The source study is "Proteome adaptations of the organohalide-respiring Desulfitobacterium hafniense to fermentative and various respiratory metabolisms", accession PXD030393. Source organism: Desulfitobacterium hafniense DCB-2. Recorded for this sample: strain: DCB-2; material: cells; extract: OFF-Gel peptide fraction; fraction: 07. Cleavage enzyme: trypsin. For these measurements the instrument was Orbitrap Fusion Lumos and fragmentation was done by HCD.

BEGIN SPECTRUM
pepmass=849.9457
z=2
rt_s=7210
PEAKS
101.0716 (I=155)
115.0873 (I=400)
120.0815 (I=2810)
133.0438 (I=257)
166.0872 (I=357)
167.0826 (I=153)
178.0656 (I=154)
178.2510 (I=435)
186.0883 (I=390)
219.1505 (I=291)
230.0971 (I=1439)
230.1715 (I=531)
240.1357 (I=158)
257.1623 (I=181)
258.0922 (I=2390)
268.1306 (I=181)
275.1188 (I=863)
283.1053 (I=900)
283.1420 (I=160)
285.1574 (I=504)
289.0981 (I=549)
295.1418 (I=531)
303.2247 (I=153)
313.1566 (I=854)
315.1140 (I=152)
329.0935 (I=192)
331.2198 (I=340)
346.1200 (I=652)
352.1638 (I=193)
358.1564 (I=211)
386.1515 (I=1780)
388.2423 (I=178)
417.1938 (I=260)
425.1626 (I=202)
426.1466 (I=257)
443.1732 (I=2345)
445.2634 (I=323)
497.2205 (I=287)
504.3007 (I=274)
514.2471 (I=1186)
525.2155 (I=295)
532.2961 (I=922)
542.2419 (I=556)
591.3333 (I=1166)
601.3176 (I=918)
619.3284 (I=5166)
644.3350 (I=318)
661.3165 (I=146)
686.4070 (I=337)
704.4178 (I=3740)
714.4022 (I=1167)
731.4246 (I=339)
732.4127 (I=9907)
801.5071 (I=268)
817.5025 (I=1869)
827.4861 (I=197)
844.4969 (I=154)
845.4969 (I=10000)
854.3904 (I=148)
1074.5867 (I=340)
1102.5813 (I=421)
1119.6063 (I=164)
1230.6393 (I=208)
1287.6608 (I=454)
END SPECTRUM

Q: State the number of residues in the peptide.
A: Residues: 14.

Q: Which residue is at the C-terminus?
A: Phenylalanine, symbol F.

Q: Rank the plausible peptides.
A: (+229.16)-TGGSSLLPC(+57.02)QGVFF
How sure: almost certain
Close rivals: none

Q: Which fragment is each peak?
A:
- 101.0716: Imm-Q
- 120.0815: Imm-F
- 133.0438: Imm-C(cam)
- 166.0872: y1
- 186.0883: internal QG
- 230.0971: internal PC(+57.02)-CO
- 230.1715: intact tag
- 258.0922: internal PC(+57.02)
- 285.1574: internal QGV
- 289.0981: internal C(+57.02)Q
- 303.2247: a1
- 313.1566: y2
- 331.2198: b1
- 346.1200: internal C(+57.02)QG
- 386.1515: internal PC(+57.02)Q
- 388.2423: b2
- 443.1732: internal PC(+57.02)QG
- 445.2634: b3
- 504.3007: a4
- 532.2961: b4
- 542.2419: internal PC(+57.02)QGV
- 591.3333: a5
- 601.3176: b5-H2O
- 619.3284: b5
- 704.4178: a6
- 714.4022: b6-H2O
- 732.4127: b6
- 817.5025: a7
- 827.4861: b7-H2O
- 845.4969: b7
- 854.3904: y7
- 1074.5867: a9
- 1102.5813: b9
- 1230.6393: b10
- 1287.6608: b11

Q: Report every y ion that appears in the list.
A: y1, y2 and y7.

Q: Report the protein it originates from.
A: FAD-dependent pyridine nucleotide-disulphide oxidoreductase (Dhaf_0851, B8FX28), residues 224 to 237.

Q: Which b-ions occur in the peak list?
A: b1, b2, b3, b4, b5, b6, b7, b9, b10 and b11.